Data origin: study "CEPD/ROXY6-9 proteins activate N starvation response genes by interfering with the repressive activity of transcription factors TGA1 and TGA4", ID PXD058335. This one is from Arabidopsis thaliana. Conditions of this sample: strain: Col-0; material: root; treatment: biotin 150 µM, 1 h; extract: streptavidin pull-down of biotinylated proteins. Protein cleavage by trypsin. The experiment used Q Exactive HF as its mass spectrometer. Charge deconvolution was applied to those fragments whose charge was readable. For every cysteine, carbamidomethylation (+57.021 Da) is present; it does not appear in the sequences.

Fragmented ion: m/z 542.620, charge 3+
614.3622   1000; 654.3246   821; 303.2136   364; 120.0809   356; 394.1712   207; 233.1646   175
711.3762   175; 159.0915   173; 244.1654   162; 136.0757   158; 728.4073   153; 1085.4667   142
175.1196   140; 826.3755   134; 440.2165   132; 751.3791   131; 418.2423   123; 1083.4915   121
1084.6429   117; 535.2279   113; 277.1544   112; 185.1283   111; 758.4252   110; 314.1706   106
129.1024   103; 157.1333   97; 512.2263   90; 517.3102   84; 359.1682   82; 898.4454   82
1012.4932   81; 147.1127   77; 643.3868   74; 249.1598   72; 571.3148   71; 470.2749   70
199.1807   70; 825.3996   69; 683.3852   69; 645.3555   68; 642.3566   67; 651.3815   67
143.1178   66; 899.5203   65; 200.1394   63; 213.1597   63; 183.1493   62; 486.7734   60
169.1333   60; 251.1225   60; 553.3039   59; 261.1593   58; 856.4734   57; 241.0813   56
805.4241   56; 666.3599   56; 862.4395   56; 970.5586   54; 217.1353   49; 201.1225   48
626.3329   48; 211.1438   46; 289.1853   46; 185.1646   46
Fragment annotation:
* 175.1196 = y1 +R
* 303.2136 = y2 +K
* 418.2423 = y3 +D
* 517.3102 = y4 +V
* 614.3622 = y5 +P
* 728.4073 = y6 +N
* 486.7734 = y8++ +PF
* 394.1712 = b3 +(+27.99)-EVH
* 654.3246 = b5 +FL
* 751.3791 = b6 +P
* 898.4454 = b7 +F
* 1012.4932 = b8 +N
* 711.3762 = y6-NH3
* 626.3329 = a5
* 183.1493 = int LP-CO
* 211.1438 = int LP
* 233.1646 = int FL-CO
* 261.1593 = int FL
* 120.0809 = immonium F
Interpretation: (+27.99)-EVHFLPFNPVDKR
Assignment confidence: 85%